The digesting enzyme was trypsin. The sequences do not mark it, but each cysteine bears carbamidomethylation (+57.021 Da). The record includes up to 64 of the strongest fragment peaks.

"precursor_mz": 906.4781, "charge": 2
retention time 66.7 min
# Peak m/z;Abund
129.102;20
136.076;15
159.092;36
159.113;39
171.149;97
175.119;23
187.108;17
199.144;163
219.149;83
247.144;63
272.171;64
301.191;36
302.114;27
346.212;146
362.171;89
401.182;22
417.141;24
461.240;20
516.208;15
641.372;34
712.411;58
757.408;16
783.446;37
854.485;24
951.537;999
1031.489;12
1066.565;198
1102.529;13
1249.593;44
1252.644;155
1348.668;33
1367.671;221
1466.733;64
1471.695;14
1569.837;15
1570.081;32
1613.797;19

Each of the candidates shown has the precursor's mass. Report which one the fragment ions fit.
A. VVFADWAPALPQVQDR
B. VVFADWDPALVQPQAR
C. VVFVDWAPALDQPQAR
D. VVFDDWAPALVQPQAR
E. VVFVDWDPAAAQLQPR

E (VVFVDWDPAAAQLQPR). Ion types: b and y; matched: 5 for A, 5 for B, 8 for C, 6 for D and 14 for E.

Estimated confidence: 99%
Peaks accounted for: imm W = 159.092, a2 = 171.149, y1 = 175.119, b2 = 199.144, internal VF-CO = 219.149, internal VF = 247.144, y2 = 272.171, internal DW = 302.114, b3 = 346.212, internal FVD = 362.171, internal VDW = 401.182, internal DWD = 417.141, internal VFVD = 461.240, internal VDWD = 516.208, y5 = 641.372, y6 = 712.411, y7 = 783.446, y8 = 854.485, y9 = 951.537, y10 = 1066.565, y11 = 1252.644, y12 = 1367.671, y13 = 1466.733, y14 = 1613.797